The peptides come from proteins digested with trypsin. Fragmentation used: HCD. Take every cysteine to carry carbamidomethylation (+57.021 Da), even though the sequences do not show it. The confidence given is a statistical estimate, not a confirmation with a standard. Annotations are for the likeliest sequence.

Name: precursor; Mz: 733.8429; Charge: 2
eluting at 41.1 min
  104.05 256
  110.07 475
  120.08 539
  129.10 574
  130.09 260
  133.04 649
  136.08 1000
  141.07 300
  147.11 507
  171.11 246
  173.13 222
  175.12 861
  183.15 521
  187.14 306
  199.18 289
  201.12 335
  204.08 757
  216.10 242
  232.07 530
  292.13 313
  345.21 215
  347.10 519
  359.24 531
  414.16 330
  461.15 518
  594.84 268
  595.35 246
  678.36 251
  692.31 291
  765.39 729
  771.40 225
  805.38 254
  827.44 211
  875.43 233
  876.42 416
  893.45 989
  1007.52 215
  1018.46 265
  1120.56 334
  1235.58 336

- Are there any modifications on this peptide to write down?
  Nope.

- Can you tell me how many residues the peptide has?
  The peptide is 13 residues long.

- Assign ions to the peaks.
  120.08  imm. F
133.04  a1
175.12  y1
204.08  a2
216.10  internal QS
232.07  b2
292.13  internal SGF
347.10  b3
359.24  y3
461.15  b4
678.36  y6
765.39  y7
875.43  y8-H2O
876.42  y8-NH3
893.45  y8
1120.56  y10
1235.58  y11

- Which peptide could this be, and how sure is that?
  CADNIQSGFDAIR 99%